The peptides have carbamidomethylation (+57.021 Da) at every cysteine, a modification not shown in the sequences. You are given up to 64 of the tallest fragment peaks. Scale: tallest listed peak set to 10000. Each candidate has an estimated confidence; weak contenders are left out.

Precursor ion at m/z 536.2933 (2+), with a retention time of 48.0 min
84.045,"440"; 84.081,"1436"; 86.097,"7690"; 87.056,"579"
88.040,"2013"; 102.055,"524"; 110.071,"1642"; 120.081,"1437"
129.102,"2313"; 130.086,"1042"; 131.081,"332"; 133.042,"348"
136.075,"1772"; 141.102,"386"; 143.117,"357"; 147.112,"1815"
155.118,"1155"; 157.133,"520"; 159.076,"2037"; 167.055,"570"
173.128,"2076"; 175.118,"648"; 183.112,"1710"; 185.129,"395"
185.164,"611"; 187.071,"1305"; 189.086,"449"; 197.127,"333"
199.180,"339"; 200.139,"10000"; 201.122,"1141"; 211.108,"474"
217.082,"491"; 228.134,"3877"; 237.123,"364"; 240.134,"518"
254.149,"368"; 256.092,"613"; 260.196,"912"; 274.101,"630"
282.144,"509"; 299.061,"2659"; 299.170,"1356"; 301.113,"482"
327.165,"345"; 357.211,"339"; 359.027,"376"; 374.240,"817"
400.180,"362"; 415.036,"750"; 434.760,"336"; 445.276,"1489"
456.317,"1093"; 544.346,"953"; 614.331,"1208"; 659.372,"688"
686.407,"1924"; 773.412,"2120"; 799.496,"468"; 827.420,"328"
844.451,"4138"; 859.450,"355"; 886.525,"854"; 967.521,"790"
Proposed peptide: NLANDVANLK
Conf.: 0.99
Modified residues: none | Monoisotopic mass: 1070.5720 Da | Precursor error: +0.0 ppm | Intensity explained: 58% | Protein: Tubulin polymerization-promoting protein homolog (A0A7M7G5M3) | Location: 21-30 | Species: Nasonia vitripennis | Precursor neutral mass: 1070.572 Da | Stretches of unproven order: N1-L2
Ions assigned: 200.139 a2; 86.097 immonium L/I; 844.451 y8; 228.134 b2; 129.102 y1-H2O; 773.412 y7; 88.040 immonium D; 147.112 y1; 445.276 y4; 84.081 immonium K-NH3; 299.170 b3; 130.086 y1-NH3; 544.346 y5; 260.196 y2; 374.240 y3; 659.372 y6; 87.056 a1; 157.133 LA-CO internal; 282.144 b3-NH3; 301.113 AND internal; 211.108 b2-NH3; 185.129 LA internal; 400.180 ANDV internal; 357.211 y3-NH3; 827.420 y8-NH3
Apparently also in the isolation window: DASLTEPVIK (2+), giving 187.071 b2; 274.101 b3; 456.317 y4; 686.407 y6; 799.496 y7; 886.525 y8

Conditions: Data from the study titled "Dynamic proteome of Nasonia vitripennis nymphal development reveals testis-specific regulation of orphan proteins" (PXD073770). Organism(s): Nasonia vitripennis. Digestion was done with trypsin. MS instrument: Q Exactive HF.